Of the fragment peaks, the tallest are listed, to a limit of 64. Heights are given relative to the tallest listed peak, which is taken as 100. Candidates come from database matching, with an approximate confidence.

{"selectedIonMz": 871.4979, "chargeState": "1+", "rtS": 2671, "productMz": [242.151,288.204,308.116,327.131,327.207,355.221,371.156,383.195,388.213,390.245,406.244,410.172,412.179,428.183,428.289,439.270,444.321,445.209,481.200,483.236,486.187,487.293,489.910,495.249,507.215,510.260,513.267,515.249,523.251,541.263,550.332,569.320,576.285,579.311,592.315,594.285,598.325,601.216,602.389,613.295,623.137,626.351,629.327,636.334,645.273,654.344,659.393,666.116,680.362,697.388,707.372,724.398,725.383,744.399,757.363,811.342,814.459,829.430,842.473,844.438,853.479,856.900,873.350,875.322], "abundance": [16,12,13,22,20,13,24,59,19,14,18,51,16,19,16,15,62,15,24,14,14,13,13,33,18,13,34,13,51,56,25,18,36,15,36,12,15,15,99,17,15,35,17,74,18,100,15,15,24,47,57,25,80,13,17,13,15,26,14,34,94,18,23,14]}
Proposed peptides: {"GPDGTLLAK": "near certain, 99%"}
Modified residues: none | Calculated mass: 870.4811 Da | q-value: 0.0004 | Protein: Omega-amidase NIT2 (NIT2, Q9NQR4) | Position in protein: 101-109 | Precursor neutral mass: 870.491 Da
Peak labels: 444.321 -> y4+, 602.389 -> y6+, 814.459 -> y8+, 327.131 -> b4+, 428.183 -> b5+, 541.263 -> b6+, 654.344 -> b7+, 725.383 -> b8+, 410.172 -> b5-H2O+, 523.251 -> b6-H2O+, 636.334 -> b7-H2O+, 707.372 -> b8-H2O+, 513.267 -> a6+, 626.351 -> a7+, 697.388 -> a8+, 853.479 -> precursor-H2O+, 371.156 -> int. PDGT

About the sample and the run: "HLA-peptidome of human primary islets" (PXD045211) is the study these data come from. Taxon: Homo sapiens. Was there a digestion step? No, the peptides were measured without protease treatment. Mass spectrometer used: timsTOF SCP.